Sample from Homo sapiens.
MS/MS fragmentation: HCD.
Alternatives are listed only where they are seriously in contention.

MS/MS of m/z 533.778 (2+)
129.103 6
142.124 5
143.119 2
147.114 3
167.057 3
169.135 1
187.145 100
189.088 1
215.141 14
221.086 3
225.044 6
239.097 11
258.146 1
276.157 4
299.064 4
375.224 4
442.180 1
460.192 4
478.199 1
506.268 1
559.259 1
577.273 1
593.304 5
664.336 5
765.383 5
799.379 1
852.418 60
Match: TISTASMVEK (almost certain, 99%)
Mods: none
Calculated monoisotopic mass: 1065.5376 Da
Explained intensity: 82%
Bonds covered: 8 of 9
Protein match: Heat shock protein 105 kDa (HSPH1, Q92598)
Measured neutral mass: 1065.541 Da
Assigned peaks:
147.11,y1
276.16,y2
375.22,y3
506.27,y4
593.30,y5
664.34,y6
765.38,y7
852.42,y8
215.14,b2
129.10,y1-H2O
258.15,y2-H2O
187.15,a2
189.09,internal-ST